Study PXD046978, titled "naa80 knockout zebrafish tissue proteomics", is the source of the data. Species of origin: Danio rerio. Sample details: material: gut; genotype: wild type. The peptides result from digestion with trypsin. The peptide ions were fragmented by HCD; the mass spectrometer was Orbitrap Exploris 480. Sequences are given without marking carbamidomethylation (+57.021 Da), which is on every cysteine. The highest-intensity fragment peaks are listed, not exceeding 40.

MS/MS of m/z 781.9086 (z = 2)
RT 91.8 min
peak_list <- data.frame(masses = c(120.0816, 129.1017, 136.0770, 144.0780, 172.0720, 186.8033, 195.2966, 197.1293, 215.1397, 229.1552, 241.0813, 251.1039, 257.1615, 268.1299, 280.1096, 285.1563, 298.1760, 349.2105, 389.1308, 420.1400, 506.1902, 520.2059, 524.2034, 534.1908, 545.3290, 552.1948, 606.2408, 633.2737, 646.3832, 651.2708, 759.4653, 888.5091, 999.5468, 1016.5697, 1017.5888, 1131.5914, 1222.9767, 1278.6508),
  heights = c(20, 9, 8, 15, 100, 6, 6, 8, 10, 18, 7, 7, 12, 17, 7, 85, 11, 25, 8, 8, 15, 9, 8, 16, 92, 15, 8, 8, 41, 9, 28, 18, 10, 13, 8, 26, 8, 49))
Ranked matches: {"NGIFDQEITPVTTK": 0.99}
Modified residues: none
Formula: C69H111N17O24
Theoretical neutral mass: 1561.7988 Da
Matched intensity: 78%
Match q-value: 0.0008
Taxon: Danio rerio
Observed mass: 1561.803 Da
Order not shown by the fragments: N1-G2, P10-V11, T12-K14
Fragment matches:
- 120.0816: imm(F)
- 129.1017: y1-H2O
- 144.0780: a2
- 172.0720: b2
- 197.1293: internal PV
- 215.1397: internal IT
- 257.1615: a3
- 268.1299: b3-NH3
- 285.1563: b3
- 298.1760: internal TPV
- 349.2105: y3
- 520.2059: internal FDQE
- 545.3290: y5
- 646.3832: y6
- 759.4653: y7
- 888.5091: y8
- 999.5468: y9-NH3
- 1016.5697: y9
- 1131.5914: y10
- 1278.6508: y11